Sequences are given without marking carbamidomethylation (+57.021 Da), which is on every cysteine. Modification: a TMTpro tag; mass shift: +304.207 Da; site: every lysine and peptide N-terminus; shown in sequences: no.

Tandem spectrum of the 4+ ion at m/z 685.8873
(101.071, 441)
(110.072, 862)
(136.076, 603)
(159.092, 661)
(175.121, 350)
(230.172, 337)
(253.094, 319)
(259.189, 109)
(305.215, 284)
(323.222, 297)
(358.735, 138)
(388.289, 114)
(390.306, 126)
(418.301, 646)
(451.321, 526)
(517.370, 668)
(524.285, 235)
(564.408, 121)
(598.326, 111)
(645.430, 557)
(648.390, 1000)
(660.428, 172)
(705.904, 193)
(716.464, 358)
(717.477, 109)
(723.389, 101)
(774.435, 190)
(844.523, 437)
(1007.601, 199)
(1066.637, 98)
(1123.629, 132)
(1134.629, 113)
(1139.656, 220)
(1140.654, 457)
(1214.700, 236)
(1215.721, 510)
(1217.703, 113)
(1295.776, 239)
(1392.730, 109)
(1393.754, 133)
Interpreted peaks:
175.12 y1 +R
524.29 y4 +SVY
1295.78 y8
648.39 y8 2+
705.90 y9 2+ +D
774.44 y10 2+ +H
418.30 b1 +L
517.37 b2 +V
645.43 b3 +Q
716.46 b4 +A
844.52 b5 +Q
1007.60 b6 +Y
723.39 b9 2+ +WHD
1393.75 y9-NH3
390.31 a1
253.09 internal HD
101.07 imm(Q)
110.07 imm(H)
136.08 imm(Y)
159.09 imm(W)
305.22 whole tag
Peptide call: LVQAQYWHDPIKESVYR
Posterior probability: 99%
Other contenders: none found
Mods: only the fixed ones
From protein: Palmitoyl-protein thioesterase 1 (Ppt1, O88531)
Organism: Mus musculus
Precursor neutral mass: 2739.520 Da
Residues whose order the peaks leave open: P10-E13, S14-Y16

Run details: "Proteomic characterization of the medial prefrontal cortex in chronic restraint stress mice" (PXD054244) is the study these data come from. The sample was prepared from Mus musculus. Sample conditions: material: medial prefrontal cortex. Protease used: trypsin. Instrument | Orbitrap Fusion Lumos.